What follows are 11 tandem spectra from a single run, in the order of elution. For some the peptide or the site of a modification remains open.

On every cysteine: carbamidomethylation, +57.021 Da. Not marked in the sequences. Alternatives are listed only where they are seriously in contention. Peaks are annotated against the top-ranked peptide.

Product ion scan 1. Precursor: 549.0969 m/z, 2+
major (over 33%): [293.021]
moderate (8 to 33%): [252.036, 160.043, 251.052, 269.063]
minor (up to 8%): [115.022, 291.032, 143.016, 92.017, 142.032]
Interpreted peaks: none
Possible identities: none found

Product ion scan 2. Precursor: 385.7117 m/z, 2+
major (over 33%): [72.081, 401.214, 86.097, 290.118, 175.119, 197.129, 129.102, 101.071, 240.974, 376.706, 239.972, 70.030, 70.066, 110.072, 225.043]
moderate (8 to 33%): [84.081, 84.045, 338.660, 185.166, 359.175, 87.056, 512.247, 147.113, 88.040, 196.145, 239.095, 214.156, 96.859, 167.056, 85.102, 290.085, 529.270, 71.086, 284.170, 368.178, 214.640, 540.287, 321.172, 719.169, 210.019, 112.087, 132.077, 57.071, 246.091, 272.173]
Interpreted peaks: none
Possible identities: unidentified

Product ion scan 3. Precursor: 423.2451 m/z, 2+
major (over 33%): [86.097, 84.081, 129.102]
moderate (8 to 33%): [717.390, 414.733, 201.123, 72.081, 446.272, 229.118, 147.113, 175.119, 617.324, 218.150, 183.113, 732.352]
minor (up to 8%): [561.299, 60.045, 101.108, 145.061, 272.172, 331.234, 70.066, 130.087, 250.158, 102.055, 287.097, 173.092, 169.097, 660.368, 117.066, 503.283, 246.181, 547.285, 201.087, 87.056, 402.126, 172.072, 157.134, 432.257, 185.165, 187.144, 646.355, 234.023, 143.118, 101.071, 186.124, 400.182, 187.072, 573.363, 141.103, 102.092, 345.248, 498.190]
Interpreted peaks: 175.119 y1 +R, 446.272 y4 +SLA, 561.299 y5 +D, 660.368 y6 +V, 717.390 y7 +G, 186.124 b2 +KG, 169.097 b2-NH3, 101.108 a1, 414.733 prec-NH3++, 183.113 int SL-H2O, 201.123 int SL, 60.045 imm(S), 72.081 imm(V), 84.081 imm(K-NH3), 86.097 imm(L/I)
Possible identities: {"KGVDSLAR": "85%", "none of these": "15%"}
Calculated monoisotopic mass: 844.4767 Da
Mass error: -1.2 ppm

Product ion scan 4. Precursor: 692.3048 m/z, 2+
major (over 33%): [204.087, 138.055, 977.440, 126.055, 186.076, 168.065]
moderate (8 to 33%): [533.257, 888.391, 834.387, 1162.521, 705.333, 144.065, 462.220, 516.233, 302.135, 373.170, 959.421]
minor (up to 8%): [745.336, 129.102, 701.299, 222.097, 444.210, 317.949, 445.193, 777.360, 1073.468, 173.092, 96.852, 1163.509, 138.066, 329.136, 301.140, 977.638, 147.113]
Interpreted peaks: none
Possible identities: no reliable match

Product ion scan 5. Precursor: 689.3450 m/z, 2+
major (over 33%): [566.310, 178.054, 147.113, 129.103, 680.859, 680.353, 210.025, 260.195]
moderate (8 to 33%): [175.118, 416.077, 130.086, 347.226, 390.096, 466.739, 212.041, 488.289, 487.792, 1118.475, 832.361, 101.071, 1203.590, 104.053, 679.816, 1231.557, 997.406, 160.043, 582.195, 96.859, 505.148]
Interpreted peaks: 147.113 y1 +K, 260.195 y2 +L, 347.226 y3 +S, 566.310 y10++, 832.361 b7, 1118.475 b10 +QAS, 1231.557 b11 +L, 129.103 y1-H2O, 130.086 y1-NH3, 101.071 imm(Q), 104.053 imm(M)
Possible identities: {"MDNRESVQASLK": "85%", "none of these": "15%"}
Calculated monoisotopic mass: 1376.6718 Da
Mass error: +2.6 ppm

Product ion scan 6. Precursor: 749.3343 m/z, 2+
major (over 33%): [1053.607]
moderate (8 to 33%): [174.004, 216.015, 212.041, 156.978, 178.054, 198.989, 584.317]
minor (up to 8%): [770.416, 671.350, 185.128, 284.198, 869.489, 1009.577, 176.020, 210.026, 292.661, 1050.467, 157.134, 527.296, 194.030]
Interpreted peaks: none
Possible identities: unassigned

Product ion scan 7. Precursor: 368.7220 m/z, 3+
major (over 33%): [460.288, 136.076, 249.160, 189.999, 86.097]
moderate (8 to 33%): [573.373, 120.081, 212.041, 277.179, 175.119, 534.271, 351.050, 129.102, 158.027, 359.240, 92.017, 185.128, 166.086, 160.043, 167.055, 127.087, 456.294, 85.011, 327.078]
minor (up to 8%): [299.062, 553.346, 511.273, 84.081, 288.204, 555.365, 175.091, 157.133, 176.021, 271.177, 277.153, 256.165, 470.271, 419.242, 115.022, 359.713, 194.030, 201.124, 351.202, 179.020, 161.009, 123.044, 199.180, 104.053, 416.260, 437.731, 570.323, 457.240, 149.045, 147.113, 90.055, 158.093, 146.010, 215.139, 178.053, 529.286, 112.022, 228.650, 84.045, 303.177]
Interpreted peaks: none
Possible identities: no peptide assigned

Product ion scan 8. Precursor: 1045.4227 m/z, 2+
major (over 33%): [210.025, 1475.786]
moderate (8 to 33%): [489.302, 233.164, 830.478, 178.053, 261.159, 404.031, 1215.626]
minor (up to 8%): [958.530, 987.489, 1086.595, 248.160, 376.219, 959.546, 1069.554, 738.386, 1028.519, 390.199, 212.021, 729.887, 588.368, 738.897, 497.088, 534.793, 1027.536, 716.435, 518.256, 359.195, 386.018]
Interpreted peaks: none
Possible identities: not identified

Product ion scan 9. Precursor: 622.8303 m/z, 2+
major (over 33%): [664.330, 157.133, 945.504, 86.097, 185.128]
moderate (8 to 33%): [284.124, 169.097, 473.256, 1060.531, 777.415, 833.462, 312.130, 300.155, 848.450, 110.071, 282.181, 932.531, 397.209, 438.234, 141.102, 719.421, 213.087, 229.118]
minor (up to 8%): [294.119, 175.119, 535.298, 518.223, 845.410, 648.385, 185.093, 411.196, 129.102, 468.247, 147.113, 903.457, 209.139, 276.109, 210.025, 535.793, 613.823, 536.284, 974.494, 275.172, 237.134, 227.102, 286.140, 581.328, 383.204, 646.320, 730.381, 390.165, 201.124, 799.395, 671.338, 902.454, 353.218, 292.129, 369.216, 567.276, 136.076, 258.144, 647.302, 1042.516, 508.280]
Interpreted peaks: 175.119 y1 +R, 648.385 y6, 719.421 y7 +A, 833.462 y8 +N, 932.531 y9 +V, 535.298 y10++ +H, 312.130 b3 +SSH, 411.196 b4 +V, 294.119 b3-H2O, 383.204 a4, 613.823 prec-NH3++, 86.097 imm(L/I), 110.071 imm(H)
Possible identities: {"SSHVNAGGFVLR with an M+1 precursor": "75%", "none of these": "25%"}

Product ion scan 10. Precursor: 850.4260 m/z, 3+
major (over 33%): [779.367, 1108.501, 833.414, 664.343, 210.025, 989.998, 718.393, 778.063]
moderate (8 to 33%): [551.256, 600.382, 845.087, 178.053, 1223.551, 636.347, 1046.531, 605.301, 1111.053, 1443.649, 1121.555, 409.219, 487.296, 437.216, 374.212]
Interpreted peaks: none
Possible identities: no peptide assigned

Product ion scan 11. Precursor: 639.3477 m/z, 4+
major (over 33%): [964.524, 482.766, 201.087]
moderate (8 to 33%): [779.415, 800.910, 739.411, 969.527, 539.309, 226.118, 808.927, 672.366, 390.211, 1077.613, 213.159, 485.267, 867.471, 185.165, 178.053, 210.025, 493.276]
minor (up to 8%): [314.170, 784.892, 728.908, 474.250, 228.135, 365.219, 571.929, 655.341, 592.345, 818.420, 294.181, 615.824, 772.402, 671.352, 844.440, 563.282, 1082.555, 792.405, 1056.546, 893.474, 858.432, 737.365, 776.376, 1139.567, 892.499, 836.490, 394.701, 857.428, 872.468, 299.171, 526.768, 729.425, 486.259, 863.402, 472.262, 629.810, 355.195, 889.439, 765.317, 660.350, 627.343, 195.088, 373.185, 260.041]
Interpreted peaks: none
Possible identities: no reliable match

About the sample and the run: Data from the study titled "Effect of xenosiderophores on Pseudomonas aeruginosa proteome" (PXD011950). Sampled organism(s): Pseudomonas aeruginosa PAO1. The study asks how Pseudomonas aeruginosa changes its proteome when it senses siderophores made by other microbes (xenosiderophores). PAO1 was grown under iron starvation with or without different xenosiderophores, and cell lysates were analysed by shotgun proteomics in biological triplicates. The sample: strain: PAO1; material: cell lysate; medium: iron-starvation medium. Enzymatic digestion was performed using trypsin. Instrument used: Q Exactive.